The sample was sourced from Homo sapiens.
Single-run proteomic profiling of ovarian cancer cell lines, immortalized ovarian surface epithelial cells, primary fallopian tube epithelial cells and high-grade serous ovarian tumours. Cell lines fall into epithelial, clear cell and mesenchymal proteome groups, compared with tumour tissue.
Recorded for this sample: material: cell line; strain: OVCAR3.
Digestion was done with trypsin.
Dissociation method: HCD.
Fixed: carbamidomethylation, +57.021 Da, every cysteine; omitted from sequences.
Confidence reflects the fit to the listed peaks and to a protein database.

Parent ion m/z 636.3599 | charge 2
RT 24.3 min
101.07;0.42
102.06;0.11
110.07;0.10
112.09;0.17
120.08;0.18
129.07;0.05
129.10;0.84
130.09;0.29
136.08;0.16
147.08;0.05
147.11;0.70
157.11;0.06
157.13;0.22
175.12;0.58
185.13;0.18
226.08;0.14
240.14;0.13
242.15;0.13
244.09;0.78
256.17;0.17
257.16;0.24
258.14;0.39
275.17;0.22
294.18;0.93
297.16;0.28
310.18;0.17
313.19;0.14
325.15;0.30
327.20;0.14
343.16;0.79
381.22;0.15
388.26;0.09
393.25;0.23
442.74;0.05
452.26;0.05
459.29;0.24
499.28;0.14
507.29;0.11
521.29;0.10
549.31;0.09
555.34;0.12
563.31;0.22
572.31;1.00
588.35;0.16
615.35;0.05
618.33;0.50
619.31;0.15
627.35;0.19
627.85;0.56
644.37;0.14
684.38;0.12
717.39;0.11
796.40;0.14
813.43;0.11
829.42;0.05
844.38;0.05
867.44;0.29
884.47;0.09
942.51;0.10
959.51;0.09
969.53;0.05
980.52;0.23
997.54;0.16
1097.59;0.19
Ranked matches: {"RRLEEEALQK": 0.99}
Modifications: none
Chemical formula: C53H94N18O18
Calculated monoisotopic mass: 1270.6993 Da
Precursor mass error: +4.6 ppm
Matched intensity: 44%
Bond coverage: 7 of 9
Observed mass: 1270.705 Da
Assigned peaks: imm Q 101.07, imm E 102.06, imm R-NH3 112.09, y1-H2O 129.10, y1-NH3 130.09, y1 147.11, y2-NH3 258.14, y2 275.17, int(ALQ) 313.19, y3 388.26, b7(2+) 442.74, y4 459.29, b8(2+) 499.28, y9-H2O(2+) 549.31, b4 555.34, b9(2+) 563.31, y5 588.35, precursor-H2O(2+) 627.35, precursor-NH3(2+) 627.85, b5 684.38, y6 717.39, b6-NH3 796.40, b6 813.43, b7-NH3 867.44, b7 884.47, y8 959.51, b8-NH3 980.52, b8 997.54, y9-H2O 1097.59